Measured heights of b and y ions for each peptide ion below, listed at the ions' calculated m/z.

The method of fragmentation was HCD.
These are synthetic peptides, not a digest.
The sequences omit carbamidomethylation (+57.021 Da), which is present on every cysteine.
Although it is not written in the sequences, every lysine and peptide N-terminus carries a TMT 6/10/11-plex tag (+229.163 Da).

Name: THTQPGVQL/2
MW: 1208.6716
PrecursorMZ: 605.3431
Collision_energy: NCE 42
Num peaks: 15
132.102 180 y1
260.160 180 y2
331.218 460 b1
349.195 999 b4^2+
359.229 20 y3
397.722 110 b5^2+
426.232 410 b6^2+
468.277 729 b2
475.766 30 b7^2+
513.303 120 y5
569.324 609 b3
697.383 719 b4
794.436 30 b5
851.457 170 b6
950.526 40 b7

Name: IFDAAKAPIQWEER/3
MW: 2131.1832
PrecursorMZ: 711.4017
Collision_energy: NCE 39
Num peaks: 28
175.119 949 y1
304.162 999 y2
343.254 699 b1
433.204 70 y3
479.243 20 y7^2+
490.323 150 b2
552.845 619 b6^2+
588.363 579 b7^2+
605.350 759 b3
619.283 120 y4
636.889 80 b8^2+
676.387 160 b4
693.431 300 b9^2+
728.909 70 y10^2+
747.342 50 y5
747.424 80 b5
757.461 340 b10^2+
764.428 639 y11^2+
821.941 70 y12^2+
850.500 50 b11^2+
860.426 30 y6
895.475 230 y13^2+
915.022 80 b12^2+
957.479 340 y7
979.543 110 b13^2+
1028.516 170 y8
1104.682 20 b6
1175.719 20 b7

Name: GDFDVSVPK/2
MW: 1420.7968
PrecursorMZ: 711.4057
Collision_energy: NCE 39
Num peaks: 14
287.192 50 b1
376.276 110 y1
402.219 280 b2
473.328 999 y2
549.287 50 b3
572.397 60 y3
659.429 100 y4
664.314 559 b4
758.497 90 y5
763.382 150 b5
850.414 330 b6
873.524 20 y6
949.483 150 b7
1020.593 20 y7

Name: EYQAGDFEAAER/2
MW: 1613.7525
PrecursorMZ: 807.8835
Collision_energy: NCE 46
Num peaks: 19
175.119 999 y1
304.162 90 y2
359.213 909 b1
375.199 90 y3
419.190 40 y7^2+
446.236 390 y4
522.276 410 b2
575.278 50 y5
650.335 500 b3
721.372 120 b4
722.347 400 y6
778.393 100 b5
837.374 20 y7
893.420 709 b6
965.432 50 y9
1040.489 60 b7
1093.491 10 y10
1169.531 40 b8
1256.554 30 y11

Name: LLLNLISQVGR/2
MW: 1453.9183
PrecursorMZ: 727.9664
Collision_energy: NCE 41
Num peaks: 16
175.119 310 y1
232.140 120 y2
331.209 90 y3
343.254 959 b1
456.338 599 b2
546.299 180 y5
569.422 360 b3
659.383 140 y6
683.465 999 b4
772.468 130 y7
796.549 549 b5
886.510 310 y8
909.633 180 b6
996.665 110 b7
999.595 390 y9
1112.679 539 y10

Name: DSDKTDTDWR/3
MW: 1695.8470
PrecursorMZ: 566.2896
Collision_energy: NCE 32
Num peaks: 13
175.119 80 y1
345.197 30 b1
361.198 819 y2
452.761 30 b4^2+
503.284 20 b5^2+
547.256 70 b3
560.798 180 b6^2+
575.806 50 y7^2+
577.273 60 y4
611.322 20 b7^2+
668.835 999 b8^2+
676.836 30 y9^2+
761.875 40 b9^2+

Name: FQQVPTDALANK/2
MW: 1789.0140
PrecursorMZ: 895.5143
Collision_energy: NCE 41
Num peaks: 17
376.276 250 y1
377.239 460 b1
490.319 260 y2
505.297 709 b2
561.356 250 y3
633.356 999 b3
674.440 90 y4
732.424 290 b4
745.477 170 y5
860.504 40 y6
930.525 10 b6
961.552 30 y7
1045.552 80 b7
1058.604 190 y8
1116.589 30 b8
1157.673 20 y9
1229.673 10 b9

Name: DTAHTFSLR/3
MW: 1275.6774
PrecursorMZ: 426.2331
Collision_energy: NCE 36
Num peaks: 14
175.119 380 y1
288.203 50 y2
327.674 80 b4^2+
345.197 290 b1
375.235 210 y3
378.198 40 b5^2+
380.709 20 y6^2+
446.245 789 b2
517.282 999 b3
522.303 410 y4
623.351 509 y5
654.341 30 b4
760.410 60 y6
831.447 10 y7

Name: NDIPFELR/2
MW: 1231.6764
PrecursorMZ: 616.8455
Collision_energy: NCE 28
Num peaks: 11
175.119 300 y1
288.203 999 y2
344.213 80 b1
459.240 779 b2
572.324 470 b3
661.367 210 y5
774.451 539 y6
816.445 120 b5
889.478 50 y7
945.488 719 b6
1058.572 100 b7